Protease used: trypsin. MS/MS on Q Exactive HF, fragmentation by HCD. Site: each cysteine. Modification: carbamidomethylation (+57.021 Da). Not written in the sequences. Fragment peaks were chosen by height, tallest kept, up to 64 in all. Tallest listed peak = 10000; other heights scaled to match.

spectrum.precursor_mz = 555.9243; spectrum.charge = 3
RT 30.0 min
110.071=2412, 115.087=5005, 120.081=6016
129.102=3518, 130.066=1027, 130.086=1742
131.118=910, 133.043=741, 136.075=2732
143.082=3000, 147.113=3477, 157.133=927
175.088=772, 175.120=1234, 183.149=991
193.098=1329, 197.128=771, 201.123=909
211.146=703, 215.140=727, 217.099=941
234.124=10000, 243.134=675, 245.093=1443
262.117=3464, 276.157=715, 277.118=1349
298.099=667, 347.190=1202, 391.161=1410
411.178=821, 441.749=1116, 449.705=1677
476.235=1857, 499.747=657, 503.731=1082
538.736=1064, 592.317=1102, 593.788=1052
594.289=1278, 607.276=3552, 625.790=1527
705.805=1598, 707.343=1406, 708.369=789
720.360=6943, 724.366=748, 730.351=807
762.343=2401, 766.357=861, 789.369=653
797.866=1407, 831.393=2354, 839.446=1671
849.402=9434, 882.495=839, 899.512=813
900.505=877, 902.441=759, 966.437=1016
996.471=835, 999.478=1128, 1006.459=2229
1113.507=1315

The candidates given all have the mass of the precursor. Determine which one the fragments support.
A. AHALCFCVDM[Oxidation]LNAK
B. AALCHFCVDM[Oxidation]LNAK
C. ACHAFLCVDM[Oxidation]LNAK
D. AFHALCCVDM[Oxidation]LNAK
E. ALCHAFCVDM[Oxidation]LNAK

B, AALCHFCVDM[Oxidation]LNAK.

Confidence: 0.99
Peak identities:
147.11  y1
592.32  y5
707.34  y6
966.44  y8
1113.51  y9
625.79  y10^2+
705.81  y11^2+
762.34  y12^2+
797.87  y13^2+
143.08  b2
129.10  y1-H2O
130.09  y1-NH3
201.12  y2-NH3
902.44  y8-CH4SO
593.79  y10-CH4SO^2+
730.35  y12-CH4SO^2+
115.09  a2
110.07  imm(H)
120.08  imm(F)
133.04  imm(C(cam))
594.29  y10-CH4SO^2+ 13C
Likely interfering peptide: NFELMEAEK, 2+, precursor 555.76. Ions: b2 262.12, y2 276.16, b3 391.16, y4 476.24, y5 607.28, y6 720.36, y7 849.40, y8 996.47